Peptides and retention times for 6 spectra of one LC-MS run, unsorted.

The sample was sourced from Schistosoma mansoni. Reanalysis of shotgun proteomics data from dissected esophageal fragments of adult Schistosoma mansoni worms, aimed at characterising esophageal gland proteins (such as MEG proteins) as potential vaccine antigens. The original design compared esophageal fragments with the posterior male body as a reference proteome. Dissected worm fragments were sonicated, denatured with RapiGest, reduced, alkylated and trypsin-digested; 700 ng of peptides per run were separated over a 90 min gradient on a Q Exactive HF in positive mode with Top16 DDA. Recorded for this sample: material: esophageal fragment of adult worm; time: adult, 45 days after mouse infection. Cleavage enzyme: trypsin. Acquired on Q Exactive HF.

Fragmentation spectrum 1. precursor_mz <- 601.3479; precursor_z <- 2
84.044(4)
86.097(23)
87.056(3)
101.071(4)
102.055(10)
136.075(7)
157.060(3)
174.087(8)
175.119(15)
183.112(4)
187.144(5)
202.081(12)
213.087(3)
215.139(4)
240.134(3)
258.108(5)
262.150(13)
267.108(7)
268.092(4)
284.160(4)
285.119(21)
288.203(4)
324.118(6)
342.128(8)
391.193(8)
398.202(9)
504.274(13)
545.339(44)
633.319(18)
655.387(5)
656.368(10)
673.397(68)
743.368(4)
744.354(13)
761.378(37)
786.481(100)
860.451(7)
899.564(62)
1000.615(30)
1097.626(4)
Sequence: NSTLLQGSIIR (confidence 99%)
Peak labels: 175.119 (y1), 288.203 (y2), 545.339 (y5), 673.397 (y6), 786.481 (y7), 899.564 (y8), 1000.615 (y9), 202.081 (b2), 655.387 (y6-H2O), 656.368 (y6-NH3), 285.119 (b3-H2O), 398.202 (b4-H2O), 87.056 (a1), 174.087 (a2), 187.144 (internal TL-CO), 215.139 (internal TL), 84.044 (immonium Q-NH3), 86.097 (immonium L/I), 101.071 (immonium Q)
RT (min): 48.5

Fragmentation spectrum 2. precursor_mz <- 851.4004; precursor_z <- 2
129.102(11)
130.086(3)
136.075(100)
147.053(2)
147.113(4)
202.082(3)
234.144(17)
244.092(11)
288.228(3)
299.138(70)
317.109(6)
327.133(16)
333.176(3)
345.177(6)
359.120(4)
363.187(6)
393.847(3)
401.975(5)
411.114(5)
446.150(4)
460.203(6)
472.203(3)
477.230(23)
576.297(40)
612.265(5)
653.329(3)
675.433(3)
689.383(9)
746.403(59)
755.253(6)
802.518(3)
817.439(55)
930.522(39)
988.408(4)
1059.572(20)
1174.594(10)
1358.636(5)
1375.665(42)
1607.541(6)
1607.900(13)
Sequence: YYSNDELAGIVNESK (confidence 99%)
Peak labels: 147.113 (y1), 234.144 (y2), 363.187 (y3), 477.230 (y4), 576.297 (y5), 689.383 (y6), 746.403 (y7), 817.439 (y8), 930.522 (y9), 1059.572 (y10), 1174.594 (y11), 1375.665 (y13), 327.133 (b2), 129.102 (y1-H2O), 130.086 (y1-NH3), 345.177 (y3-H2O), 460.203 (y4-NH3), 1358.636 (y13-NH3), 755.253 (b6-NH3), 299.138 (a2), 202.082 (internal SN), 244.092 (internal NE), 317.109 (internal SND), 359.120 (internal NDE), 446.150 (internal SNDE), 472.203 (internal NDEL), 136.075 (immonium Y)
RT (min): 53.3

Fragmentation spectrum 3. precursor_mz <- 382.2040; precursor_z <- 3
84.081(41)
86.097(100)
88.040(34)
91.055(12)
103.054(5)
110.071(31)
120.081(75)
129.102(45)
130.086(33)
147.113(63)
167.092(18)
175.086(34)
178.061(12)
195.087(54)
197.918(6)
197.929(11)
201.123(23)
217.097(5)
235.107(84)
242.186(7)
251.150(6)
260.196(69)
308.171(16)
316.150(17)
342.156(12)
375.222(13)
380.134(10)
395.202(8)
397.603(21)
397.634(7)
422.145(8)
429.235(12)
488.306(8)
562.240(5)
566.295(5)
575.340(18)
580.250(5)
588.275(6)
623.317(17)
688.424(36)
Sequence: DFGHLSLDIK (confidence 99%)
Peak labels: 147.113 (y1), 260.196 (y2), 375.222 (y3), 488.306 (y4), 575.340 (y5), 688.424 (y6), 129.102 (y1-H2O), 130.086 (y1-NH3), 242.186 (y2-H2O), 88.040 (a1), 235.107 (a2), 167.092 (internal GH-CO), 195.087 (internal GH), 201.123 (internal LS), 251.150 (internal HL), 308.171 (internal GHL), 316.150 (internal SLD), 342.156 (internal FGH), 395.202 (internal GHLS), 429.235 (internal LSLD), 84.081 (immonium K-NH3), 86.097 (immonium L/I), 110.071 (immonium H), 120.081 (immonium F)
RT (min): 54.3

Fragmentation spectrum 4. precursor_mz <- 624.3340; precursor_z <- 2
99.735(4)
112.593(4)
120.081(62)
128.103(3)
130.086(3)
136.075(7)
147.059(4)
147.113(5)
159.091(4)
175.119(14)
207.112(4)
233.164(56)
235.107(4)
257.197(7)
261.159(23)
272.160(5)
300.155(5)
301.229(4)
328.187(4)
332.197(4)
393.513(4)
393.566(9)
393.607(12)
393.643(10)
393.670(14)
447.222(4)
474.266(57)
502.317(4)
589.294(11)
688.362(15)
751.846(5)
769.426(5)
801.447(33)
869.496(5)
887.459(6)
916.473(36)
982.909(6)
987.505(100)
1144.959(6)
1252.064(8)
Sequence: FLADLVDGLER (confidence 99%)
Peak labels: 175.119 (y1), 474.266 (y4), 589.294 (y5), 688.362 (y6), 801.447 (y7), 916.473 (y8), 987.505 (y9), 261.159 (b2), 332.197 (b3), 447.222 (b4), 233.164 (a2), 300.155 (internal LAD), 328.187 (internal DLV), 120.081 (immonium F)
RT (min): 69.4

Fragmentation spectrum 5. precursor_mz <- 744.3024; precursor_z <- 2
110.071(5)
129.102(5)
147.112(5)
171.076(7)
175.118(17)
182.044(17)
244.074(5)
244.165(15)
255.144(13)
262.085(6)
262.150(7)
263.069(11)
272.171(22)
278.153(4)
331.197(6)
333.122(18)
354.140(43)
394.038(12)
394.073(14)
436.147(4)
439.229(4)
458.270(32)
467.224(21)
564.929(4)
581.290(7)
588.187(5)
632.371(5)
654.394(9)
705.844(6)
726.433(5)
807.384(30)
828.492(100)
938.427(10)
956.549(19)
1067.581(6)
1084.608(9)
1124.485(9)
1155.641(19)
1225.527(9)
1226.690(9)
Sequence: DM[Oxidation]TGEMPESYSPK (confidence 99%)
Peak labels: 147.112 (y1), 244.165 (y2), 331.197 (y3), 581.290 (y5), 807.384 (y7), 938.427 (y8), 1124.485 (y10), 1225.527 (y11), 263.069 (b2), 129.102 (y1-H2O)
Another precursor seems to contribute: C[Carbamidomethyl]TAAQQPVSGVLTR, 2+, precursor 744.38. Ions: 175.118 (y1), 262.085 (b2), 333.122 (b3), 632.371 (y6), 828.492 (y8), 956.549 (y9), 1084.608 (y10), 1155.641 (y11)
RT (min): 37.5

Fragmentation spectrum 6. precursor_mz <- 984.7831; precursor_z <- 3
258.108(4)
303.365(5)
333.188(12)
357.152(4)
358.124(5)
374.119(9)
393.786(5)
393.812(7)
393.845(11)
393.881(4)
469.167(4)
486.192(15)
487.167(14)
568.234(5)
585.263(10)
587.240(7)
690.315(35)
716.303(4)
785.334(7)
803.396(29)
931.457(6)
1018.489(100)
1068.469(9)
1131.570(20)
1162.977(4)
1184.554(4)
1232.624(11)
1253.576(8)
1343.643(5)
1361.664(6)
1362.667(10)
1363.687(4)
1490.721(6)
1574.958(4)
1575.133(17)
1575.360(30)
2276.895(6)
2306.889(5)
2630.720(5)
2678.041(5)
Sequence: NNQEVMDNLQNYQETISQLNQDASR (confidence 99%)
Peak labels: 333.188 (y3), 690.315 (y6), 803.396 (y7), 931.457 (y8), 1018.489 (y9), 1131.570 (y10), 1232.624 (y11), 1361.664 (y12), 1184.554 (y20^2), 357.152 (b3), 486.192 (b4), 585.263 (b5), 716.303 (b6), 1343.643 (y12-H2O), 469.167 (b4-NH3), 568.234 (b5-NH3), 258.108 (internal QE), 1362.667 (y12 isotope)
RT (min): 68.8